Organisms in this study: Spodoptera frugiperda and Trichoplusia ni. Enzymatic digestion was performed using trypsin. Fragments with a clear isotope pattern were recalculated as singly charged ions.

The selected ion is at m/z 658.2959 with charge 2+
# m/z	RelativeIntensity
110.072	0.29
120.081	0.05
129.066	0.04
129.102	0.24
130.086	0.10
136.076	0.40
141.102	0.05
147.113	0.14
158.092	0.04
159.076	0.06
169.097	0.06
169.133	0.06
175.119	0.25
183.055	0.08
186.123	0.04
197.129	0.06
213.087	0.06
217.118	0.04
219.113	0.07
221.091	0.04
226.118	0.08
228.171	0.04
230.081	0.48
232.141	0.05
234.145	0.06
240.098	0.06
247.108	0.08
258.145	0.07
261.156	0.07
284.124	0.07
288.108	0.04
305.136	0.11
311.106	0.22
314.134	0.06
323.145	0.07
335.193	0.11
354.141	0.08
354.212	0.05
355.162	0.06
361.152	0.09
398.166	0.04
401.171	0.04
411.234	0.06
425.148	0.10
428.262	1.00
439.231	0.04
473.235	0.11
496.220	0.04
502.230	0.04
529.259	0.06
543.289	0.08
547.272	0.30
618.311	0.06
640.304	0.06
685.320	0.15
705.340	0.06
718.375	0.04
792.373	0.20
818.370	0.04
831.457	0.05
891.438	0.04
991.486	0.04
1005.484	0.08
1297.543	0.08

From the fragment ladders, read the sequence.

Precursor m/z 658.2959 at 2+ works out to 1314.577 Da neutral mass.

y series, C-terminal end first, starting from the mass of water plus a proton (19.018):
y1 147.113: +128.095 = K
y2 234.145: +87.032 = S
y3 335.193: +101.048 = T
y5 547.272: +212.079 = a gap that may be D + P (this step gives no order)
y6 618.311: +71.039 = A
y7 705.340: +87.029 = S
y8 792.373: +87.033 = S
y9 891.438: +99.065 = V
y10 1005.484: +114.046 = N
Subtract the last y ion from the whole peptide (MH+): 310.10 = a gap that may be M(+15.99) + Y (this step gives no order)

b series, read from the N-terminus, beginning at a proton (1.007):
b2 311.106: +310.099 = a gap that may be M(+15.99) + Y (this step gives no order)
b3 425.148: +114.042 = N

Result: {310.099}NVSSA{212.079}TSK, incomplete where a mass is shown.

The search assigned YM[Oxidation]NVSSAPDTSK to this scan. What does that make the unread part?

YM[Oxidation] accounts for the 310.099 gap (calc. 310.099).
PD accounts for the 212.079 gap (calc. 212.080).
Total: 1314.576 Da calculated, 1314.577 Da from the precursor.

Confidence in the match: firm
Marked peaks: y1-H2O 129.102 | y1-NH3 130.086 | Imm-Y 136.076 | y1 147.113 | y2-NH3 217.118 | y2 234.145 | b2-CH4SO 247.108 | int. APD 284.124 | b2 311.106 | int. PDT 314.134 | y3 335.193 | b3-CH4SO 361.152 | b3 425.148 | y5-H2O 529.259 | y5 547.272 | y6 618.311 | y7 705.340 | y8 792.373 | y9 891.438 | y10 1005.484